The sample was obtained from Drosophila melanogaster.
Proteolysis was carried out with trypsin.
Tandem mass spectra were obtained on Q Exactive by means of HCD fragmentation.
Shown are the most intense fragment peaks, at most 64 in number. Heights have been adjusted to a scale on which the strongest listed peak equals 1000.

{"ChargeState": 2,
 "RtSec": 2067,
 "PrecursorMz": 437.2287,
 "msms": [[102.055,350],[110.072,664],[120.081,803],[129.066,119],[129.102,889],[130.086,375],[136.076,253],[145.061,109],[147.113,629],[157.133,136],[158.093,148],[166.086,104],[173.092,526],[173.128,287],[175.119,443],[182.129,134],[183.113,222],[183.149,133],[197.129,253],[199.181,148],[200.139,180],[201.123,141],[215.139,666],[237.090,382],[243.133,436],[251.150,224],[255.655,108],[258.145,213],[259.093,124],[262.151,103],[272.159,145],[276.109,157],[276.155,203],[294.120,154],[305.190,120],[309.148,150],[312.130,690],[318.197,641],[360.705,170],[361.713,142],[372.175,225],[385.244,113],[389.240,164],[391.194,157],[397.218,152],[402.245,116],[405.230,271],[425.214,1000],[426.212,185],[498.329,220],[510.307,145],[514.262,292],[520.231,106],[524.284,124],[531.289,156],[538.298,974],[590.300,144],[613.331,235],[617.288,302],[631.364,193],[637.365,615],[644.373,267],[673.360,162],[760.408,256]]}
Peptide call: SSHLIVM[+15.9949]A
Match probability: 95%
PTMs: oxidation on M7; Chemical formula: C37H64N10O12S; Monoisotopic mass: 872.4426 Da; Error: +0.3 ppm; Explained intensity: 33%; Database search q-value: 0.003
Annotation:
110.07 immonium H
173.09 y2-CH4SO
237.09 y2
272.16 y3-CH4SO
294.12 b3-H2O
312.13 b3
385.24 y4-CH4SO
397.22 a4
405.23 precursor-CH4SO++
425.21 b4
498.33 y5-CH4SO
510.31 a5
538.30 b5
637.37 b6